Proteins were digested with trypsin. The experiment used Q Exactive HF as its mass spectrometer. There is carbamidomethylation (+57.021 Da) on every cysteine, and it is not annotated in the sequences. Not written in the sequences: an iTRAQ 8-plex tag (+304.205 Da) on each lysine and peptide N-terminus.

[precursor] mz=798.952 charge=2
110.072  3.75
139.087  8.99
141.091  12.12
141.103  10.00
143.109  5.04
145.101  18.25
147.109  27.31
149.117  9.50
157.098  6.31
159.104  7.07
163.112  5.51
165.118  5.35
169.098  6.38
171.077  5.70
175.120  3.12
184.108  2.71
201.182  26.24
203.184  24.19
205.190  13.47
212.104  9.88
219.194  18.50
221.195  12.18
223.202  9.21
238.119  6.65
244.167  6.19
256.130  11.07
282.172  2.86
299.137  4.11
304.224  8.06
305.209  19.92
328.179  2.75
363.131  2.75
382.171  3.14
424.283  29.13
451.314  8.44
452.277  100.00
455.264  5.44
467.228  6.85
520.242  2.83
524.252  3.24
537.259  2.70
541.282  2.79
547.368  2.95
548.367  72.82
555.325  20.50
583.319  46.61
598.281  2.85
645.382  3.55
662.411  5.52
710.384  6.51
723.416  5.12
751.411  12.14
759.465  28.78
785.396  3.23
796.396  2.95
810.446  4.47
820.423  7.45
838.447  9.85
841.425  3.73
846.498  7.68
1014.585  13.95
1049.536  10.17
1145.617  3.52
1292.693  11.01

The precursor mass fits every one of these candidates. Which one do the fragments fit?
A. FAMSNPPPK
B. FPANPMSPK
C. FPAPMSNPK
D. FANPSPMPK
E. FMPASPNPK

Best fit: E
The counts of b and y ions that match are 5 for A, 5 for B, 6 for C, 5 for D and 12 for E.

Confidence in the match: 99%
Fragment ions: 451.314 y1, 548.367 y2, 662.411 y3, 759.465 y4, 846.498 y5, 1014.585 y7, 1145.617 y8, 452.277 b1, 583.319 b2, 751.411 b4, 838.447 b5, 1049.536 b7, 645.382 y3-17, 820.423 b5-18, 424.283 a1, 555.325 a2, 723.416 a4, 810.446 a5, 141.103 int. PA-28, 169.098 int. PA, 184.108 int. PN-28, 212.104 int. PN, 238.119 int. PAS-18, 256.130 int. PAS, 299.137 int. SPN, 305.209 whole tag